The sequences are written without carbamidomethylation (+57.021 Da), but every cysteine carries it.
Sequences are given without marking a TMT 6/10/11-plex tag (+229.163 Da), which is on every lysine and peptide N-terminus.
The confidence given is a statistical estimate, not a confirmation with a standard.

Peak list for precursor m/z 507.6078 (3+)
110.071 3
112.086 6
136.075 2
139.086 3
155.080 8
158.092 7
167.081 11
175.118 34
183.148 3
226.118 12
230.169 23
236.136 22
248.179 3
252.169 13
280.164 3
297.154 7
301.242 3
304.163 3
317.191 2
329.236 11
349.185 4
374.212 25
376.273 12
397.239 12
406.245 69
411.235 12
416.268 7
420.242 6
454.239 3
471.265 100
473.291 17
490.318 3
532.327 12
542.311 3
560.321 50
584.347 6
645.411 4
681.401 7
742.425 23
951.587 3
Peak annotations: 175.118: y1 +R | 317.191: y3 +AA | 374.212: y4 +G | 471.265: y5 +P | 236.136: y5++ | 584.347: y6 +L | 681.401: y7 +P | 329.236: b1 +V | 416.268: b2 +S | 473.291: b3 +G | 560.321: b4 +S | 158.092: y1-NH3 | 454.239: y5-NH3 | 542.311: b4-H2O | 742.425: b6-H3PO4 | 301.242: a1 | 532.327: a4 | 155.080: int. PG | 226.118: int. PGA | 297.154: int. PGAA | 112.086: imm(R-NH3) | 230.169: whole tag
Proposed sequence: VSGSIS[+79.9663]PLPGAAR
Certainty: near certain
Elemental formula: C60[13C]4H111N17[15N]O22P; Calculated monoisotopic mass: 1519.7962 Da; Precursor error: +3.5 ppm; Protein match: AAA+ ATPase domain-containing protein (CHLRE_06g297850v5, A0A2K3DQQ4); Organism: Chlamydomonas reinhardtii; Order not fixed by the main ion series: I5-S6

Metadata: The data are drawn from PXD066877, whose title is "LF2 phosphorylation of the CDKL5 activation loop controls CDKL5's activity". The biological source of the sample is Chlamydomonas reinhardtii. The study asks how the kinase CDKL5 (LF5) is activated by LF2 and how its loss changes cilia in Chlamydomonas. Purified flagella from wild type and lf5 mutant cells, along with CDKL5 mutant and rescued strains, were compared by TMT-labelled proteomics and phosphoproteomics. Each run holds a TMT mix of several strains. Sample details: method: TMT 6-plex, Q Exactive Plus. Enzymatic digestion was performed using trypsin. Fragmentation by HCD.